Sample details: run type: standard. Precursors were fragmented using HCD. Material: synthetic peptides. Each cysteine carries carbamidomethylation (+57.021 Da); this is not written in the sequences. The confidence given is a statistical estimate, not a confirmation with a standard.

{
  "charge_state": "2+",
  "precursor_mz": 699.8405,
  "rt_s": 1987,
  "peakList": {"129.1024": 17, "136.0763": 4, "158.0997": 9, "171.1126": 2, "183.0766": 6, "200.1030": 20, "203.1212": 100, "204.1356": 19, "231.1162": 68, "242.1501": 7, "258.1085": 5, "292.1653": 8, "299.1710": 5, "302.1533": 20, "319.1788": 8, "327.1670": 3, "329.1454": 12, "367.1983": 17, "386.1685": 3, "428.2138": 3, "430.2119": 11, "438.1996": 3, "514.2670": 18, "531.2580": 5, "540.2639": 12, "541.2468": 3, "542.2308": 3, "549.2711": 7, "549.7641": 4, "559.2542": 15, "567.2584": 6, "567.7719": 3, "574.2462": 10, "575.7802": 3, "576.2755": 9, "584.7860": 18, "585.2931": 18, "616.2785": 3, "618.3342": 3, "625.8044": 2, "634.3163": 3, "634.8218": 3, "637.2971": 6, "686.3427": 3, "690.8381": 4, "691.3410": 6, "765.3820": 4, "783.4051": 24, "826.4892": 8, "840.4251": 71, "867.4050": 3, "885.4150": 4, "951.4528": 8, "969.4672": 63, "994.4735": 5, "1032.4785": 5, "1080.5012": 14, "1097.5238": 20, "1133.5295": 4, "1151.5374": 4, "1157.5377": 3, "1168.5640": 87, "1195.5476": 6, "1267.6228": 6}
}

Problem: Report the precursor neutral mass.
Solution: That works out to 1397.666 Da: (m/z − 1.00728) × 2.

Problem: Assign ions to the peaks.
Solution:
* 204.1356 = y2 +KG
* 367.1983 = y3 +Y
* 514.2670 = y4 +F
* 686.3427 = y6 +TA
* 783.4051 = y7 +P
* 840.4251 = y8 +G
* 969.4672 = y9 +E
* 1097.5238 = y10 +Q
* 549.2711 = y10++
* 1168.5640 = y11 +A
* 584.7860 = y11++
* 1267.6228 = y12 +V
* 634.3163 = y12++
* 231.1162 = b2 +MV
* 302.1533 = b3 +A
* 430.2119 = b4 +Q
* 559.2542 = b5 +E
* 616.2785 = b6 +G
* 885.4150 = b9 +PTA
* 1032.4785 = b10 +F
* 1195.5476 = b11 +Y
* 951.4528 = y9-H2O
* 1080.5012 = y10-NH3
* 540.2639 = y10-H2O++
* 1151.5374 = y11-NH3
* 575.7802 = y11-H2O++
* 576.2755 = y11-NH3++
* 625.8044 = y12-NH3++
* 541.2468 = b5-H2O
* 542.2308 = b5-NH3
* 867.4050 = b9-H2O
* 203.1212 = a2
* 531.2580 = a5
* 690.8381 = precursor-H2O++
* 171.1126 = int VA
* 200.1030 = int AQ
* 258.1085 = int QE
* 292.1653 = int YK
* 299.1710 = int VAQ
* 327.1670 = int GPTA
* 329.1454 = int AQE
* 386.1685 = int AQEG
* 428.2138 = int VAQE
* 136.0763 = imm(Y)
* 585.2931 = y11++ isotope
* 634.8218 = y12++ isotope
* 691.3410 = precursor-H2O++ isotope

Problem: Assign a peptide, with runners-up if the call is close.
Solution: MVAQEGPTAFYKG
Conf.: confident

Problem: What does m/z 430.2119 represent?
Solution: For m/z 430.2119, the assignment is b4: the first 4 residues (MVAQ), charge 1+.